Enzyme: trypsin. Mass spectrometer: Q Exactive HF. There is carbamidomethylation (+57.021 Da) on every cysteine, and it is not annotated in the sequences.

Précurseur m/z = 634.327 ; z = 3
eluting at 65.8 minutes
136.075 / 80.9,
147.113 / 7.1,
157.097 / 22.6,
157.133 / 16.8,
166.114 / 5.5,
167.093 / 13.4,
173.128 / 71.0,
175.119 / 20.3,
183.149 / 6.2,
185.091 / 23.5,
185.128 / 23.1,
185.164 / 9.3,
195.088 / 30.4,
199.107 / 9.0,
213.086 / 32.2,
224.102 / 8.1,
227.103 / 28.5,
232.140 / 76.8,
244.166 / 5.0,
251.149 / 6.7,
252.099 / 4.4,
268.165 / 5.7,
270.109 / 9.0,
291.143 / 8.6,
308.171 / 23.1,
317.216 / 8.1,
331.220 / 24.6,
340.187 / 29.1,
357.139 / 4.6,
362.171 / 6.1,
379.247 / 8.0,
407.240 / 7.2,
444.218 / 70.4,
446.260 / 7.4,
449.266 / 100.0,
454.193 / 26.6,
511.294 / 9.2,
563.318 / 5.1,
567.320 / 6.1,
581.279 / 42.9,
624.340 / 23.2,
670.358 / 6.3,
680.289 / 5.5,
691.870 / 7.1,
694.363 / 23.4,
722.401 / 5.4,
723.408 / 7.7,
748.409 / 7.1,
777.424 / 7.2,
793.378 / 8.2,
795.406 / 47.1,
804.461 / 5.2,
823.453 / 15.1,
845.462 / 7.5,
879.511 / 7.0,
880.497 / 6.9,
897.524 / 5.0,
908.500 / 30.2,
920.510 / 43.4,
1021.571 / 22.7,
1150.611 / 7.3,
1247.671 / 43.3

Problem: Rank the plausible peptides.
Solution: SLPSGPDPELLTLHPDGR
Certainty: probable

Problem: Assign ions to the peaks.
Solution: 175.119 = y1, 232.140 = y2, 444.218 = y4, 581.279 = y5, 291.143 = y5++, 694.363 = y6, 795.406 = y7, 908.500 = y8, 1021.571 = y9, 511.294 = y9++, 1150.611 = y10, 1247.671 = y11, 624.340 = y11++, 173.128 = a2, 270.109 = internal GPD, 340.187 = internal PEL, 357.139 = internal SGPD, 454.193 = internal PSGPD

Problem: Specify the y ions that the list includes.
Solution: y1, y2, y4, y5, y6, y7, y8, y9, y10 and y11.

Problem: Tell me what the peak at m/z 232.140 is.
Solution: m/z 232.140 is assigned as y2, that is, the last 2 residues (GR), charge 1+.

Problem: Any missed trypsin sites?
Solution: The peptide contains none.

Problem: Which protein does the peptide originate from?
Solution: 40-residue YVTN family beta-propeller repeat protein (HYPDE_31343, N0B4L4, Hyphomicrobium denitrificans), residues 118 to 135.